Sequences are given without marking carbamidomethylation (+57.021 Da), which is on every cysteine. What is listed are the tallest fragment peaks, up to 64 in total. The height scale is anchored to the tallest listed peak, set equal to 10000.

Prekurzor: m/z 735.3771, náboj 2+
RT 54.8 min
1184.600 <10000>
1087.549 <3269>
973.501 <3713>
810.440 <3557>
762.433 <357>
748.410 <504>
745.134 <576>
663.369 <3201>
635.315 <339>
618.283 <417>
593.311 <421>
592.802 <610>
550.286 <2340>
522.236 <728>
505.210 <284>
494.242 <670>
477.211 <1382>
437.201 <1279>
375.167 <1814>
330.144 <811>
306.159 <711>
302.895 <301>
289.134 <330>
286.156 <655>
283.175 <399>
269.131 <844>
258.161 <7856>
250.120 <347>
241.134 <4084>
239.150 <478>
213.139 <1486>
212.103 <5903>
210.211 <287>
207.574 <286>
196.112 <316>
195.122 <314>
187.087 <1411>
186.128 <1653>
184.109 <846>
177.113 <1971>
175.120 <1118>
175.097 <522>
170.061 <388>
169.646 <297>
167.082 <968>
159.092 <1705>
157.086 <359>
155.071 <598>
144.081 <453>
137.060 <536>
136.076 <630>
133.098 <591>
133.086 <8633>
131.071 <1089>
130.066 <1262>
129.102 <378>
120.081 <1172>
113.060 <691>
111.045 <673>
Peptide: WVPNYFLLMMR, very high, 99%
Modified residues: none
Elemental formula: C71H104N16O14S2
Calculated monoisotopic mass: 1468.7359 Da
Backbone bonds with an ion: 9 of 10
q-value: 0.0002
Taxon: Toxoplasma gondii
Observed mass: 1468.740 Da
Assignments: 175.120 y1+; 306.159 y2+; 437.201 y3+; 550.286 y4+; 663.369 y5+; 810.440 y6+; 973.501 y7+; 1087.549 y8+; 1184.600 y9+; 592.802 y9++; 286.156 b2+; 289.134 y2-NH3+; 258.161 a2+; 184.109 internal PN-CO; 212.103 internal PN; 375.167 internal PNY; 522.236 internal PNYF; 120.081 F immonium; 136.076 Y immonium; 159.092 W immonium

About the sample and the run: Sample source (organism): Toxoplasma gondii RH. Experimental condition: strain: RH TIR1; material: tachyzoites grown in human foreskin fibroblasts; genotype: VMP1 auxin-inducible degron, HA-tagged; treatment: no auxin (IAA); time: 48 h post-infection; extract: anti-HA immunoprecipitate. Protein cleavage by trypsin. Fragment spectra were generated by HCD and measured on Q Exactive HF.